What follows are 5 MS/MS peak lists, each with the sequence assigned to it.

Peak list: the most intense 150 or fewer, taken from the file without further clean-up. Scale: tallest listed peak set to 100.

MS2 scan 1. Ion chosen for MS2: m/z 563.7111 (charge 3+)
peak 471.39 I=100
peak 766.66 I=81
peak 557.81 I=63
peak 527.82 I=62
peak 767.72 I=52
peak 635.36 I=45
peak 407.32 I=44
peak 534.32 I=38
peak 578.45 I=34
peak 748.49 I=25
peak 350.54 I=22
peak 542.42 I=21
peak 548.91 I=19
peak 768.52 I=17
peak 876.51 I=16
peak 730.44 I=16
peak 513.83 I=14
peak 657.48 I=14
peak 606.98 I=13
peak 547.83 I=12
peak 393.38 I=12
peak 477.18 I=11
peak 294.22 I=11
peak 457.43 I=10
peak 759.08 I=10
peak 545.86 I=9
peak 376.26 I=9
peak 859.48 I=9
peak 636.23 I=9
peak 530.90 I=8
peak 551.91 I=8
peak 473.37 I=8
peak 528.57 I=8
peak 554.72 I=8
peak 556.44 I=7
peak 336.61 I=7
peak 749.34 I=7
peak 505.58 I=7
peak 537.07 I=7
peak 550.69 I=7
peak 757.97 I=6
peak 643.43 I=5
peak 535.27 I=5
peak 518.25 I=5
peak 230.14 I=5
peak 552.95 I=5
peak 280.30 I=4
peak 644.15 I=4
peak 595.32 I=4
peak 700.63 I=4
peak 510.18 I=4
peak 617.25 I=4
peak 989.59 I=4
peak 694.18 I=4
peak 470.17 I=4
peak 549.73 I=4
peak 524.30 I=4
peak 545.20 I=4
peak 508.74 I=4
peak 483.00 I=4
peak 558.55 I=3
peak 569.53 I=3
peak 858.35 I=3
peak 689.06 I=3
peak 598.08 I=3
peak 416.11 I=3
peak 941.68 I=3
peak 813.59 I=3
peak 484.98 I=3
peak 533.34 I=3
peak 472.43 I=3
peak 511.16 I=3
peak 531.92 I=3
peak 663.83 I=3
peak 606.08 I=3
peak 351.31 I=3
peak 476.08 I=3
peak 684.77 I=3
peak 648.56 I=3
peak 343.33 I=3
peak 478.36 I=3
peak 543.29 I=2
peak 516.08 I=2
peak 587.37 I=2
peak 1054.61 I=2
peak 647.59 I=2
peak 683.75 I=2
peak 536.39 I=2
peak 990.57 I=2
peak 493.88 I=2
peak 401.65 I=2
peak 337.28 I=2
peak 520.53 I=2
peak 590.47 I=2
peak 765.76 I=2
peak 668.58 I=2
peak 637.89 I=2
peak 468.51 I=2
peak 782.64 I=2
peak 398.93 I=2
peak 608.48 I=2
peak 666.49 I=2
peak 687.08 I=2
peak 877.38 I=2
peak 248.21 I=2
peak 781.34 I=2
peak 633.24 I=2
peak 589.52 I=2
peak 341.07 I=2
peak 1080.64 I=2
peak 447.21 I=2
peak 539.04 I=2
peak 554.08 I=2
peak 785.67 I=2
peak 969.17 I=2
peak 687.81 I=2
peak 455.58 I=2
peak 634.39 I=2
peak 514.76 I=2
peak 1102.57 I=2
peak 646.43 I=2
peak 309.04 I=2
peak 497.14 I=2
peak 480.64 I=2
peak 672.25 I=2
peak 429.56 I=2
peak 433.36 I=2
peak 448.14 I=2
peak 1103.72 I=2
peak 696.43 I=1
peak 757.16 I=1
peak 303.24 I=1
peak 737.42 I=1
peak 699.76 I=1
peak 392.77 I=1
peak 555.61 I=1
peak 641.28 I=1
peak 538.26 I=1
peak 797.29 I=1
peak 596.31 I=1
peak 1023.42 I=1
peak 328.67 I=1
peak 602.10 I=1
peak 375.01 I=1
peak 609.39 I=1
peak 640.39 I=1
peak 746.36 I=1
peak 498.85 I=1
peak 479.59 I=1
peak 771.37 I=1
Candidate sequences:
- [TMT6plex]-K[TMT6plex]IIQLTGTK[TMT6plex]: high, 99%
Ion assignments: 376.26: y1+, 477.18: y2+, 534.32: y3+, 635.36: y4+, 748.49: y5+, 876.51: y6+, 989.59: y7+, 587.37: b1+, 294.22: b1++, 813.59: b3+, 407.32: b3++, 941.68: b4+, 471.39: b4++, 527.82: b5++, 578.45: b6++, 606.98: b7++, 657.48: b8++, 730.44: y5-H2O+, 859.48: y6-NH3+, 557.81: parent-H2O+++, 478.36: y2+ M+1, 535.27: y3+ M+1, 636.23: y4+ M+1, 749.34: y5+ M+1, 877.38: y6+ M+1, 990.57: y7+ M+1

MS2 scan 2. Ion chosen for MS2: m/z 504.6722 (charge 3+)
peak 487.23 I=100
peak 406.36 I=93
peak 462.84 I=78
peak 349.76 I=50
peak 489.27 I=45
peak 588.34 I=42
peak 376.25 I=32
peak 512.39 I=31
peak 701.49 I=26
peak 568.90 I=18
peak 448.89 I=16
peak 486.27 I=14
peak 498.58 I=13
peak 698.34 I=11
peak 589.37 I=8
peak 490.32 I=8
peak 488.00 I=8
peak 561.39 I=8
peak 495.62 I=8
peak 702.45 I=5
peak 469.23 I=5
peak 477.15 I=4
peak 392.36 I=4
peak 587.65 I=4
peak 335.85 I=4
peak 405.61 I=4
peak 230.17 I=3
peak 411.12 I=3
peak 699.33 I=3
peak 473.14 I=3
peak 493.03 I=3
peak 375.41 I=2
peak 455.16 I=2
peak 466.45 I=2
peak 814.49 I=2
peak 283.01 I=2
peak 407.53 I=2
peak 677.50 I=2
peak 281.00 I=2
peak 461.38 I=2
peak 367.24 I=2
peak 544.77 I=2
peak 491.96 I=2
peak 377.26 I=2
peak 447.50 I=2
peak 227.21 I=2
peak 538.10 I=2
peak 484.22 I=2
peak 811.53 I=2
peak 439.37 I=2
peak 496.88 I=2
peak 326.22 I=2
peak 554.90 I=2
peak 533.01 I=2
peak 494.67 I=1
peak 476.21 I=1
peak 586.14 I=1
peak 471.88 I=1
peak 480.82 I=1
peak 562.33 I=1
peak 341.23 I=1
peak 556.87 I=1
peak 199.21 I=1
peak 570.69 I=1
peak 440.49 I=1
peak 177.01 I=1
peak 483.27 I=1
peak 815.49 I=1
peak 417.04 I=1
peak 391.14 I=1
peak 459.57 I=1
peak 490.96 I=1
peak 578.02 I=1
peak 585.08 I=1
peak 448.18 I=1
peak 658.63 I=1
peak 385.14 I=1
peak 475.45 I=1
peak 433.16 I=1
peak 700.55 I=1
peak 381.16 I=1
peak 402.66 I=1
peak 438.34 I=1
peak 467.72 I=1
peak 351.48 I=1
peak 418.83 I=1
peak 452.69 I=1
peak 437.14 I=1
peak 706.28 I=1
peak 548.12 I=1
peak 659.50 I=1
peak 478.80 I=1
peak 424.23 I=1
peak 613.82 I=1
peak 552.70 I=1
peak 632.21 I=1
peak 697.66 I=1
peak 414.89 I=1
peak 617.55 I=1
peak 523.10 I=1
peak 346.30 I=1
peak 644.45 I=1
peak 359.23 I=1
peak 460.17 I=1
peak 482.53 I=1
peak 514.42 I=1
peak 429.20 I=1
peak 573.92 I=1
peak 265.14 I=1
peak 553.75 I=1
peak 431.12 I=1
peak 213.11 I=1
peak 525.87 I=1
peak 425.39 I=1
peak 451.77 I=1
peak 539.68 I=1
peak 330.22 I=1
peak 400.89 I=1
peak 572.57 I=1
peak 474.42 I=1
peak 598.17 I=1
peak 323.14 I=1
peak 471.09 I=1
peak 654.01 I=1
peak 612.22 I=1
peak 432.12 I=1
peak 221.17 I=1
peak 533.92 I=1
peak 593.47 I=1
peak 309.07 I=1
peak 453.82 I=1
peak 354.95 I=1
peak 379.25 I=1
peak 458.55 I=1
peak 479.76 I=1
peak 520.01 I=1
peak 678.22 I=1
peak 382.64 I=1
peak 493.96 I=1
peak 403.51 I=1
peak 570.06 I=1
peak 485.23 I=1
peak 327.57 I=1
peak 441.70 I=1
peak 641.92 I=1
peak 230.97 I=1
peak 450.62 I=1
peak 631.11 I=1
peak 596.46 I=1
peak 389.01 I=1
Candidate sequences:
- [TMT6plex]-IFAHLIVLK[TMT6plex]: high, 99%
Ion assignments: 376.25: y1+, 489.27: y2+, 588.34: y3+, 701.49: y4+, 814.49: y5+, 561.39: b3+, 698.34: b4+, 349.76: b4++, 406.36: b5++, 462.84: b6++, 568.90: b8++, 498.58: parent-H2O+++, 377.26: y1+ M+1, 562.33: b3+ M+1, 589.37: y3+ M+1, 699.33: b4+ M+1, 702.45: y4+ M+1, 815.49: y5+ M+1

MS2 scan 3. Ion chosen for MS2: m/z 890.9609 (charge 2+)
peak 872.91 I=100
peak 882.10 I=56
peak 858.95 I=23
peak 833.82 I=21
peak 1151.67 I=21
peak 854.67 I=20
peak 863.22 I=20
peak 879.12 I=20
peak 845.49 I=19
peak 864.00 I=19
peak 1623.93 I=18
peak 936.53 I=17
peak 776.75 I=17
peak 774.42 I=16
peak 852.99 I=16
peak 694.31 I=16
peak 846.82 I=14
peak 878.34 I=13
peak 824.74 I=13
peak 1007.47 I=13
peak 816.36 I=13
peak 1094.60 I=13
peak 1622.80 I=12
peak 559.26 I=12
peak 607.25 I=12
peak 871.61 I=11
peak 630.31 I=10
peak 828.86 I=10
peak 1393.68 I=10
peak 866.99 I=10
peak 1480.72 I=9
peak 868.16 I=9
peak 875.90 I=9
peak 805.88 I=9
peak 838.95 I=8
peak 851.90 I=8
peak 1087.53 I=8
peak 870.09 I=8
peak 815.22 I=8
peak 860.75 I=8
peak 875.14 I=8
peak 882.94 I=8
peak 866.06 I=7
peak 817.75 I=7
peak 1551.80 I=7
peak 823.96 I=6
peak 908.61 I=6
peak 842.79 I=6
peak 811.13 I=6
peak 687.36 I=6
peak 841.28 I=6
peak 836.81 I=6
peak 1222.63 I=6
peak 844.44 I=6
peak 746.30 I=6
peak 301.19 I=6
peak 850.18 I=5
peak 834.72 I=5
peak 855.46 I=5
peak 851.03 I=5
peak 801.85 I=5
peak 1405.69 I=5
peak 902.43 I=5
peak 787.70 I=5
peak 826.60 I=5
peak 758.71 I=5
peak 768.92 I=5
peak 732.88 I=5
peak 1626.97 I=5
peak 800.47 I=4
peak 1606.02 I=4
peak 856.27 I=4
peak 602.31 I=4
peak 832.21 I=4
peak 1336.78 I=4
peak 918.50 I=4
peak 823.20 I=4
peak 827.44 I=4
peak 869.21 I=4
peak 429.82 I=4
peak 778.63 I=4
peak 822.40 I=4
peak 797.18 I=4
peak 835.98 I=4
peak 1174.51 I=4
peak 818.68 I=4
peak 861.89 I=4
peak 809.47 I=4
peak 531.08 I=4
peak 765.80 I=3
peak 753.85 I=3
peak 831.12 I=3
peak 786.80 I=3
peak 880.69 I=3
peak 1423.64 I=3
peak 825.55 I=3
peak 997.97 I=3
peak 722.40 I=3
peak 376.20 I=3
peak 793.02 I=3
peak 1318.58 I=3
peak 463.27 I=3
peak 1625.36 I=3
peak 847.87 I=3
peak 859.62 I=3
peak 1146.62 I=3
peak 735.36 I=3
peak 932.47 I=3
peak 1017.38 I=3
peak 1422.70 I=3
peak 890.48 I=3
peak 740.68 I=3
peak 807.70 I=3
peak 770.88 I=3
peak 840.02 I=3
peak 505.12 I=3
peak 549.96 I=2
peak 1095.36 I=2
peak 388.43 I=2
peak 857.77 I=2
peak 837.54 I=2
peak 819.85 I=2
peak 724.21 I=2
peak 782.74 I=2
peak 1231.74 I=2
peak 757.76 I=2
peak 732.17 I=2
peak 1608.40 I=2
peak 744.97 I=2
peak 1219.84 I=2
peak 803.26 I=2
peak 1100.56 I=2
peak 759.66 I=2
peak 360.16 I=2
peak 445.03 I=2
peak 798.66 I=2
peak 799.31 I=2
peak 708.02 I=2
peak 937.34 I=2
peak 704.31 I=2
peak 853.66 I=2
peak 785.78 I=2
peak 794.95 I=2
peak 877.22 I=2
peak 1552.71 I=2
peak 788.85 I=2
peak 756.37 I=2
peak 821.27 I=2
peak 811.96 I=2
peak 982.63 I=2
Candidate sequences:
- [TMT6plex]-ASGNAGSAGGQSGSSK[TMT6plex]: high, 99%
Ion assignments: 376.20: y1+, 463.27: y2+, 607.25: y4+, 694.31: y5+, 822.40: y6+, 936.53: y8+, 1007.47: y9+, 1094.60: y10+, 1151.67: y11+, 1222.63: y12+, 1336.78: y13+, 1393.68: y14+, 1480.72: y15+, 301.19: b1+, 559.26: b4+, 630.31: b5+, 687.36: b6+, 774.42: b7+, 845.49: b8+, 902.43: b9+, 1087.53: b11+, 1174.51: b12+, 1405.69: b15+, 918.50: y8-H2O+, 756.37: b7-H2O+, 360.16: a2+, 602.31: a5+, 746.30: a7+, 882.10: parent-H2O++, 937.34: y8+ M+1

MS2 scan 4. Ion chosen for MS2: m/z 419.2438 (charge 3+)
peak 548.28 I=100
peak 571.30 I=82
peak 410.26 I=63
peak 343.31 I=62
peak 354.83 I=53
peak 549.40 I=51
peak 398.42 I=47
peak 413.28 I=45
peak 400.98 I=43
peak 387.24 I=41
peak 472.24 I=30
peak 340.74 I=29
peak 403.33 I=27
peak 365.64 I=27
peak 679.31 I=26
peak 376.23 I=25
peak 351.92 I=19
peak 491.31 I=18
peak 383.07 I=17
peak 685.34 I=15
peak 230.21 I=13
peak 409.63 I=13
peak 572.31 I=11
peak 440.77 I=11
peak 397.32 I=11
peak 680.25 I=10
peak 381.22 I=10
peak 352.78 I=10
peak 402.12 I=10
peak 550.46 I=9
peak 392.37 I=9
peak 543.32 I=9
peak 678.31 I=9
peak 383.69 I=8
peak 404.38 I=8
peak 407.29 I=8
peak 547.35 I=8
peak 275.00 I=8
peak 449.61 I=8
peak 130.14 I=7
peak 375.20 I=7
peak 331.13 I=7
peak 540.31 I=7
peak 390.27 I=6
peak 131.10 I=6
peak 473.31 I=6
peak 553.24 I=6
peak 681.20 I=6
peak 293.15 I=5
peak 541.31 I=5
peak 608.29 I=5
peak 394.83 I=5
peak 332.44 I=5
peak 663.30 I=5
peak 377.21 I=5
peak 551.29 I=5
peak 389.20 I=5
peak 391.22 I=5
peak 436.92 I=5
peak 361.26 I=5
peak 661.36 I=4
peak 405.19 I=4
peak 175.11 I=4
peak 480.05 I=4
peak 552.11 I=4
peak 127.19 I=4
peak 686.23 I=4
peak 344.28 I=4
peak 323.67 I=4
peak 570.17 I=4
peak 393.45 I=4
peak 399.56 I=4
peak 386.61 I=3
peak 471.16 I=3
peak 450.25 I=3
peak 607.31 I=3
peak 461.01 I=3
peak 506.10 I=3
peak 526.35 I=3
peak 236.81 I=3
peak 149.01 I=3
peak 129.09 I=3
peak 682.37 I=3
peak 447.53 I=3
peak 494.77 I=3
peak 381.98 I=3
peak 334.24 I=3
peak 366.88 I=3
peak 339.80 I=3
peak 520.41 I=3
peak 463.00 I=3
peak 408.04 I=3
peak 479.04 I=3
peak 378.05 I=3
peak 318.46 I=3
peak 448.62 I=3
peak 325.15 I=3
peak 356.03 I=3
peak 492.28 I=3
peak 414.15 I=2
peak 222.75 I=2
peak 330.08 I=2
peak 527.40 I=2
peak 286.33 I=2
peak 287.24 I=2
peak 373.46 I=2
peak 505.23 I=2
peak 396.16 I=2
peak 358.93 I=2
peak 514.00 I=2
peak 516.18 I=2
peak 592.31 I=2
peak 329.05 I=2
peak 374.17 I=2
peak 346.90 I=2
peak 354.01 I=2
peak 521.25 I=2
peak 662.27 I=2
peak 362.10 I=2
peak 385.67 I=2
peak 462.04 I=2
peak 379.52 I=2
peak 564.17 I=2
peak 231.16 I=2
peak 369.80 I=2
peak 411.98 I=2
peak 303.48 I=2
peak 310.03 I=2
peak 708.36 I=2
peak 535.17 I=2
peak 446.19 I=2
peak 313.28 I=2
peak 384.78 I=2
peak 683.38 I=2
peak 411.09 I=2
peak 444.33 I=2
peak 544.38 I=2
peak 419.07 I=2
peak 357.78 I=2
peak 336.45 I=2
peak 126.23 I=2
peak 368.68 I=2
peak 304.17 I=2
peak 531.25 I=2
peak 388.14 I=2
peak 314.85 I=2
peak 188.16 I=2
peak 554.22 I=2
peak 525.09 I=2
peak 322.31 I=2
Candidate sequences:
- [TMT6plex]-NQVHGDK[TMT6plex]: high, 99%
Ion assignments: 376.23: y1+, 491.31: y2+, 548.28: y3+, 685.34: y4+, 343.31: y4++, 472.24: b2+, 571.30: b3+, 354.83: b4++, 383.07: b5++, 440.77: b6++, 543.32: a3+, 413.28: parent-H2O+++, 377.21: y1+ M+1, 492.28: y2+ M+1, 572.31: b3+ M+1, 686.23: y4+ M+1

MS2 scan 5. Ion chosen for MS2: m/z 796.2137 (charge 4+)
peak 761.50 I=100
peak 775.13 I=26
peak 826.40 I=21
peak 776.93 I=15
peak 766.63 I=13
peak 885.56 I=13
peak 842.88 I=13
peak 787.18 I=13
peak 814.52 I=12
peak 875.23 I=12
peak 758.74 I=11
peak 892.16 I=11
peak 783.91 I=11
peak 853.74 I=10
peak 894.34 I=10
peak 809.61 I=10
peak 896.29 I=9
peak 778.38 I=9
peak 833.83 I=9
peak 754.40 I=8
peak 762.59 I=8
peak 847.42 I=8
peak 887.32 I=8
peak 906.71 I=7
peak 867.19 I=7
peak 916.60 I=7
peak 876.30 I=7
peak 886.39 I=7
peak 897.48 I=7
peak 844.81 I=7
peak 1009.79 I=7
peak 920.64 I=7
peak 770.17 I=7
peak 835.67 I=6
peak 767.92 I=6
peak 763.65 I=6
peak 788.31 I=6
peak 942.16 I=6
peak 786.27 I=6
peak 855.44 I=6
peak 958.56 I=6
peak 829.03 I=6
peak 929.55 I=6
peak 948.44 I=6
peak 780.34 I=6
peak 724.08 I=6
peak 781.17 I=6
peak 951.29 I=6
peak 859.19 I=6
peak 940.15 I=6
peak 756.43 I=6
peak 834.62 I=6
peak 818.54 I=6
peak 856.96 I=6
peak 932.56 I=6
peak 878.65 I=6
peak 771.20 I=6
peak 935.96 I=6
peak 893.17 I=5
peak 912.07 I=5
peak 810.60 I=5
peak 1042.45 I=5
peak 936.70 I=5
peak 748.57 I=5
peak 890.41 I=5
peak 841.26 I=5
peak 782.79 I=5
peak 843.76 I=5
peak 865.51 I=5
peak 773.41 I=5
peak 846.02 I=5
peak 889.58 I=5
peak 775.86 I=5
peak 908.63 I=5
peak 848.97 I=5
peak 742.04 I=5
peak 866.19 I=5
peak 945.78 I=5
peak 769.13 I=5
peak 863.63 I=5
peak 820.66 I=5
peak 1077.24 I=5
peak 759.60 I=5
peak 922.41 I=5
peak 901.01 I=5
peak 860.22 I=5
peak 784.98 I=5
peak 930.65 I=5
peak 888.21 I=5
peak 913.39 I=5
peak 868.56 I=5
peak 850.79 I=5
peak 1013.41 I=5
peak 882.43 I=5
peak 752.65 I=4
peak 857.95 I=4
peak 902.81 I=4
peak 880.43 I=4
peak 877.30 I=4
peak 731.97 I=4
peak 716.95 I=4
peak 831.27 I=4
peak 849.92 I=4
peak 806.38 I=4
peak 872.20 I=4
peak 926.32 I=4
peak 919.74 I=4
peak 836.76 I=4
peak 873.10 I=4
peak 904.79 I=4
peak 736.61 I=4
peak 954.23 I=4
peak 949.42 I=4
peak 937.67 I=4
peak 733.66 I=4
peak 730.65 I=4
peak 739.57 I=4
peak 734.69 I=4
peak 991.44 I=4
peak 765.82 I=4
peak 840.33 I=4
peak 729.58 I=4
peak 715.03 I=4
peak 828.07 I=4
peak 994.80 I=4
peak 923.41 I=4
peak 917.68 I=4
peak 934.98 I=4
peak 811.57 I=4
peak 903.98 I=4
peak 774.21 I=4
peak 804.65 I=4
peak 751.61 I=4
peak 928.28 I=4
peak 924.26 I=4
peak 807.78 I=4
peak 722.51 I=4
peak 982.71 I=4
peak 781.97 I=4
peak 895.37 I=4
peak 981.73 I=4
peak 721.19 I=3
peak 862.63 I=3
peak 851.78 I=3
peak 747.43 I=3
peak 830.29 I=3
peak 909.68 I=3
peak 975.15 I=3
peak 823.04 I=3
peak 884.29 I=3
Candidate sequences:
- [TMT6plex]-NMAEQIIQEIYSQVQSK[TMT6plex]K[TMT6plex]K[TMT6plex]: fairly high, 90%
Ion assignments: 892.16: y9++

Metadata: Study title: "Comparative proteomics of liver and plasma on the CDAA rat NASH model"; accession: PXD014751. This one is from Rattus norvegicus. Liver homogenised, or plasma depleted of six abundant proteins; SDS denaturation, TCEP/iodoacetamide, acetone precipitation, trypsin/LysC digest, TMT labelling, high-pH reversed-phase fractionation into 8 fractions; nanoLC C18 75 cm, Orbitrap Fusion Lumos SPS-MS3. Sample conditions: strain: Han Wistar (RjHan:WI); time: 12 weeks on diet; diet: CDAA and CSAA animals mixed in one TMT plex. The digest was prepared with trypsin. Mass spectrometer Orbitrap Fusion Lumos, fragmentation CID. Expect fragment mass errors of up to 0.5 m/z.